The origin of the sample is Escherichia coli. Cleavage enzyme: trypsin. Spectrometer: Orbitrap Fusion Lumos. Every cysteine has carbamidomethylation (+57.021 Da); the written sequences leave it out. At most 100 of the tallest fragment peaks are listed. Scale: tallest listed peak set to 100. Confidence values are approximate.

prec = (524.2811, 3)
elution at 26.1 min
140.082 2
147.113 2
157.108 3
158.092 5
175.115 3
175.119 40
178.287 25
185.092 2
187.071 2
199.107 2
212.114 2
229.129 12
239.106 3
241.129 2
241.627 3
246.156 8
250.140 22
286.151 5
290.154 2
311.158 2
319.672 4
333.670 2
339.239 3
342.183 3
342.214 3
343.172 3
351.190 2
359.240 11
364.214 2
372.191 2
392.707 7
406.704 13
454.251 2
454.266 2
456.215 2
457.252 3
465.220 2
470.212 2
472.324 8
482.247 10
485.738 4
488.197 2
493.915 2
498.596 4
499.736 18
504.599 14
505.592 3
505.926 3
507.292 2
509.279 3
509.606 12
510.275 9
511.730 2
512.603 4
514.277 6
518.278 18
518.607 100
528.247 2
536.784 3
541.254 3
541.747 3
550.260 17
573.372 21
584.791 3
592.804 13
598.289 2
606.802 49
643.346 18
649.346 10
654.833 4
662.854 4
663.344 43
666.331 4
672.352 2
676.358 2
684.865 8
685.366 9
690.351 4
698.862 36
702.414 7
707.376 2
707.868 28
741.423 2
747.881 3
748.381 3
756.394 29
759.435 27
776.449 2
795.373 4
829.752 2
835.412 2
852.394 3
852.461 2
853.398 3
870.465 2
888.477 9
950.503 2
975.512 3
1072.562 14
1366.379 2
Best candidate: REGRPSEGETLIAR
How sure: secure, 99%
Also possible: none in contention
Mods: none | Theoretical neutral mass: 1569.8223 Da | Share of listed intensity explained: 70% | Bonds covered: 13 of 13 | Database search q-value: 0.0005 | Organism: Escherichia coli
Marked peaks: 518.607: p-NH3+++, 606.802: b11++, 663.344: b12++, 175.119: y1+, 698.862: b13++, 707.868: y13++, 759.435: y7+, 250.140: b4++, 573.372: y5+, 499.736: b9++, 518.278: p-H2O+++, 643.346: y12++, 550.260: b10++, 1072.562: y10+, 406.704: b7++, 229.129: y2-NH3+, 359.240: y3+, 482.247: b4-NH3+, 888.477: y8+, 472.324: y4+, 246.156: y2+, 702.414: y6+, 158.092: y1-NH3+, 286.151: b2+, 795.373: b7-NH3+, 690.351: b13-NH3++, 666.331: b6-NH3+, 654.833: b12-NH3++, 975.512: y9+, 541.747: b10-NH3++, 541.254: b10-H2O++, 536.784: y10++, 157.108: y1-H2O+, 343.172: b3+, 241.627: b4-NH3++, 852.394: b8-NH3+, 342.183: b6++, 342.214: y3-NH3+, 333.670: b6-NH3++, 187.071: int(EG), 870.465: y8-H2O+, 185.092: int(PS), 290.154: b5-NH3++, 598.289: b11-NH3++, 741.423: y7-H2O+